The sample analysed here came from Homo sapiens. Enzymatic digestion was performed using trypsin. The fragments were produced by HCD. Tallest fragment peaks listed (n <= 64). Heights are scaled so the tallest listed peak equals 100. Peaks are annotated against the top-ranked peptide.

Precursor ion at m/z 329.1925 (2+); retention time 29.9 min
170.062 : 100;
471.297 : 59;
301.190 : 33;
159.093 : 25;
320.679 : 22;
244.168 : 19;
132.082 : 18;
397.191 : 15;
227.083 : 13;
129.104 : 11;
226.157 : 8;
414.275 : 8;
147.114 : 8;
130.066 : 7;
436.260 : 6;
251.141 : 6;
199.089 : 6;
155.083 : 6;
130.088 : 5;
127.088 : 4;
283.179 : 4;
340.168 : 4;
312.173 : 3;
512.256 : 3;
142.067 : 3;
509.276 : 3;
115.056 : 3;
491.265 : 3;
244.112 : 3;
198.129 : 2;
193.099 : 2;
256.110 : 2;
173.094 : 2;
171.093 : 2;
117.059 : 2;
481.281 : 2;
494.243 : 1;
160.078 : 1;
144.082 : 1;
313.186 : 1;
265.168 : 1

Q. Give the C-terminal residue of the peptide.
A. It is lysine (K).

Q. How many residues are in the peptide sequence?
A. 6 residues in total.

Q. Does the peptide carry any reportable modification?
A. Modifications to report: none.

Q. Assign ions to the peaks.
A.
147.114	y1
244.168	y2
301.190	y3
414.275	y4
471.297	y5
244.112	b2
129.104	y1-H2O
130.088	y1-NH3
226.157	y2-H2O
283.179	y3-H2O
320.679	precursor-NH3^2+
127.088	int GP-CO
155.083	int GP
159.093	immonium W

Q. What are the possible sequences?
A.
1) WGLGPK (0.99)

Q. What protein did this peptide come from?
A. H/ACA ribonucleoprotein complex subunit DKC1 (DKC1, O60832), residues 380 to 385.